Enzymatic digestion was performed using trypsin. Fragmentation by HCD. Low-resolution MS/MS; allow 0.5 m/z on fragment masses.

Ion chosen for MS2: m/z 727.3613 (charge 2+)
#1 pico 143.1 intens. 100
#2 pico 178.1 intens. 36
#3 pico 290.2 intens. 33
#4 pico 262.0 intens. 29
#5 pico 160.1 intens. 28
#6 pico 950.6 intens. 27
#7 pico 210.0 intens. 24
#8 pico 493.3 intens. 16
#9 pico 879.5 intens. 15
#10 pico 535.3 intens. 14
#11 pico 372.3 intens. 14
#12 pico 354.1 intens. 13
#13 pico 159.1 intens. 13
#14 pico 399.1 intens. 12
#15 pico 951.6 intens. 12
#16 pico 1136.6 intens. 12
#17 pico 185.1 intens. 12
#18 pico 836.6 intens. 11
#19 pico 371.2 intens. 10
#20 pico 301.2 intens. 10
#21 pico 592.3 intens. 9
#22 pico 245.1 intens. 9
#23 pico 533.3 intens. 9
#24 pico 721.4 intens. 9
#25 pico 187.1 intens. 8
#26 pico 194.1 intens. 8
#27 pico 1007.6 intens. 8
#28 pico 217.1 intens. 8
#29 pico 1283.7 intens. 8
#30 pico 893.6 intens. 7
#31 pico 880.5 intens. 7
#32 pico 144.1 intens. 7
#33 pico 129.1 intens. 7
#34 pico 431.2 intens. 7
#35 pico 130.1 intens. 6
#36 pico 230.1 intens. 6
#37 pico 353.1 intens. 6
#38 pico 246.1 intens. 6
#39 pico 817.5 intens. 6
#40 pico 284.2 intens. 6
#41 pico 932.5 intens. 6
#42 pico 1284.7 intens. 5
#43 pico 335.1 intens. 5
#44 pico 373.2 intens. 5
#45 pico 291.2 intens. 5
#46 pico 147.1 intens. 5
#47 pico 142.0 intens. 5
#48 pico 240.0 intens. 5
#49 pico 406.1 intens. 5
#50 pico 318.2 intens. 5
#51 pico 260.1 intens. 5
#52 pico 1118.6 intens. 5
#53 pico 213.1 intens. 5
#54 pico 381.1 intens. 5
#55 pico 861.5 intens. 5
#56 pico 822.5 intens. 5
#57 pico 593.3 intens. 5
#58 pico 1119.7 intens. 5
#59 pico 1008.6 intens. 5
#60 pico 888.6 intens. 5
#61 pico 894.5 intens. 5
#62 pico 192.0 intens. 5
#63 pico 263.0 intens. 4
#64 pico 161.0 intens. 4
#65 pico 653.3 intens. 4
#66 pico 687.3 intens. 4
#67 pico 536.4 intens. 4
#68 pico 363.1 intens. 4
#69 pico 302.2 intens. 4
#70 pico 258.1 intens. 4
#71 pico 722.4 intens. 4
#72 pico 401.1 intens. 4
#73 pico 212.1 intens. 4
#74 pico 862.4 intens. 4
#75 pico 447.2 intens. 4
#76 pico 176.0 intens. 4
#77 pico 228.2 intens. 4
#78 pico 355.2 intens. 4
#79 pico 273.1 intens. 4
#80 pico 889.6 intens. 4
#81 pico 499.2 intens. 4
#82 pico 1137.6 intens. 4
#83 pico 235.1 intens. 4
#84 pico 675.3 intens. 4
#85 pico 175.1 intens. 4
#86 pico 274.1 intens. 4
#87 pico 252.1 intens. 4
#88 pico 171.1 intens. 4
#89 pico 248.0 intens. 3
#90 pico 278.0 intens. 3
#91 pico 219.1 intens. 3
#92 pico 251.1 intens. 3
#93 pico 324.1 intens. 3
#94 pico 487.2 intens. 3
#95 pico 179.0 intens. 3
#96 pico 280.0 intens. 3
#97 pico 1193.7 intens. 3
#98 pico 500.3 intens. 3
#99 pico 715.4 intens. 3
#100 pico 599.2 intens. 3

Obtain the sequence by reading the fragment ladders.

The precursor m/z of 727.3613 at charge 2+ translates to a neutral mass of 1452.708 Da.

In the y series, reading runs from the C-terminus and begins at water plus a proton (19.018):
y1 147.1: +128.1 = K/Q
y? 493.3: +346.2 = a mass that would fit C(+57.02) + W
y? 592.3: +99.0 = V
y? 836.6: +244.3 = a mass that would fit D + E, or F + P, or L/I + M, or M(+15.99) + P
y? 893.6: +57.0 = G
y? 1007.6: +114.0 = N
y? 1136.6: +129.0 = E
y? 1283.7: +147.1 = F
Subtract the last y ion from the whole peptide (MH+): 170.0 = L/I with the terminal +57.02

b series, N-terminal end first, starting from the mass of a proton (1.007):
b1 171.1: +170.1 = L/I with the terminal +57.02
b2 318.2: +147.1 = F
b? 715.4: +397.2 = an unresolved gap

The complement of y 836.6 lies 97.3 from b 715.4: P
The complement of y 592.3 lies 147.0 from b 715.4: F

So far the sequence reads [Carbamidomethyl]-LFENGPFV[346.2](K/Q), with masses in place of the unread parts. Mass does not tell L from I, so L stands for either.

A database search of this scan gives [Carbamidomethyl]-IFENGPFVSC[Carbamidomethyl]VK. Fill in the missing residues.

- SC[Carbamidomethyl]V: calculated 346.131, observed 346.2
The whole peptide comes to 1452.707 Da, against 1452.708 measured.

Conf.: strong
Interpreted peaks:
a1 143.1
a2 290.2
y4 493.3
y10 1136.6
y7 836.6
y5 592.3
a4 533.3
y6-H2O 721.4
y9 1007.6
y11 1283.7
y8 893.6
y1-H2O 129.1
y11 isotope 1284.7
y1 147.1
b2 318.2
y10-H2O 1118.6
y5 isotope 593.3
y9 isotope 1008.6
y8 isotope 894.5
y10 isotope 1137.6
b1 171.1
b6 715.4